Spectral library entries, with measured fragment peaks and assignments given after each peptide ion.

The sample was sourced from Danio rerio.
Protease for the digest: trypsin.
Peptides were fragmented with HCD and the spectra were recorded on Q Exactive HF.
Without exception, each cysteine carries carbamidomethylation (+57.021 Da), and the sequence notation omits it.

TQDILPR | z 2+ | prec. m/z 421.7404
166.053 <6%>
175.119 <9%> = y1
184.133 <7%>
184.170 <6%>
193.139 <100%>
195.077 <11%>
202.106 <20%>
213.033 <75%>
216.423 <35%>
230.114 <17%> = b2
255.145 <10%> = y2-NH3
272.172 <27%> = y2
284.184 <7%>
302.198 <7%>
303.988 <10%>
317.880 <41%>
318.215 <22%>
321.214 <13%>
334.727 <13%>
345.141 <9%> = b3
345.237 <13%>
351.243 <91%>
351.578 <49%>
351.911 <6%>
362.212 <14%> = y6-H2O(2+)
382.700 <13%>
384.735 <8%>
385.258 <19%> = y3
403.021 <9%>
403.229 <11%>
404.239 <6%>
434.781 <21%>
456.302 <13%>
485.282 <8%>
498.339 <29%> = y4
502.298 <9%>
585.375 <45%>
588.332 <8%>
613.367 <92%> = y5
724.397 <11%> = y6-NH3
Assignment confidence: confident

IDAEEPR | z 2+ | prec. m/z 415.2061
140.860 <9%>
173.128 <16%>
175.120 <12%> = y1
183.112 <16%>
201.085 <11%> = AE internal
201.123 <28%> = a2
216.992 <100%>
229.119 <27%> = b2
272.170 <61%> = y2
303.966 <11%>
304.001 <23%>
318.841 <10%>
320.886 <19%>
321.885 <17%>
344.976 <74%>
401.217 <11%> = y3
405.174 <11%>
530.257 <12%> = y4
601.292 <73%> = y5
716.321 <100%> = y6
Assignment confidence: confident